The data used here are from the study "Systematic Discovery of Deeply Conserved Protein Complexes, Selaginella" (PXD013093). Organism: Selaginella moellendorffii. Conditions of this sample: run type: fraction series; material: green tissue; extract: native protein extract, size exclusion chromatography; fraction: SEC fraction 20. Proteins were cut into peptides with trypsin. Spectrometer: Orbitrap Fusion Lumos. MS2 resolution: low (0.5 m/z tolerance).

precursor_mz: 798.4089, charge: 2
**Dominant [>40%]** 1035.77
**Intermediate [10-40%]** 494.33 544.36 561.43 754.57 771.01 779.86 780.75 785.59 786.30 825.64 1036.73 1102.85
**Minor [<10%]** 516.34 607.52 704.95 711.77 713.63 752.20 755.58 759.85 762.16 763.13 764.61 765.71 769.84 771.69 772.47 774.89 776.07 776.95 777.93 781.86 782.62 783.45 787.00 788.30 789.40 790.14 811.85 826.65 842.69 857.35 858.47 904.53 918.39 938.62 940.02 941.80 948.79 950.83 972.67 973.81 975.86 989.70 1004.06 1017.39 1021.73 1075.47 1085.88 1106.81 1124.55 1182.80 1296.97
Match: GIENFPLAFIGMMR
Confidence: 0.99
Error: +2.0 ppm
Share of listed intensity explained: 50%
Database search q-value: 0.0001
Observed mass: 1594.803 Da
Fragment ions: {"494.33": "y4", "544.36": "b5-NH3", "561.43": "b5", "607.52": "y5", "754.57": "y6", "755.58": "y6+i", "771.69": "b7", "789.40": "parent-H2O²⁺", "825.64": "y7", "826.65": "y7+i", "842.69": "b8", "938.62": "y8", "972.67": "b9-NH3", "989.70": "b9", "1035.77": "y9", "1036.73": "y9+i", "1102.85": "b10", "1182.80": "y10", "1296.97": "y11"}